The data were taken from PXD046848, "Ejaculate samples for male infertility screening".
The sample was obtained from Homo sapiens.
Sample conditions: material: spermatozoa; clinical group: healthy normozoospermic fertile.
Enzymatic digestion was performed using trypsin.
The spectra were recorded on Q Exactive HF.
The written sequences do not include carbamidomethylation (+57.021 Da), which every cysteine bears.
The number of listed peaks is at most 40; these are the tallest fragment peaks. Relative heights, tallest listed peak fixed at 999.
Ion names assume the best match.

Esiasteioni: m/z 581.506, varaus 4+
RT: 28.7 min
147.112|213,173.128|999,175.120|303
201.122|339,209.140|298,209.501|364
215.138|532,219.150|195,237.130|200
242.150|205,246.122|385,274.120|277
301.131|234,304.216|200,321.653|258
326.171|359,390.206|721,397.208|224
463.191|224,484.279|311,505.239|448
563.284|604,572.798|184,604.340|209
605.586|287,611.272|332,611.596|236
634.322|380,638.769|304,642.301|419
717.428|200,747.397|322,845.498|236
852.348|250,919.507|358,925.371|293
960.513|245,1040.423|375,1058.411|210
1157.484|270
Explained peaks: 175.120 [y1+] | 390.206 [y3+] | 505.239 [y4+] | 642.301 [y5+] | 321.653 [y5++] | 925.371 [y8+] | 463.191 [y8++] | 1040.423 [y9+] | 638.769 [y11++] | 852.348 [y14++] | 274.120 [b3-H2O+]
Leading candidate: GSFSIQYTYHVDAN[Ammonia-loss]DHDQSR
Posterior probability: 40%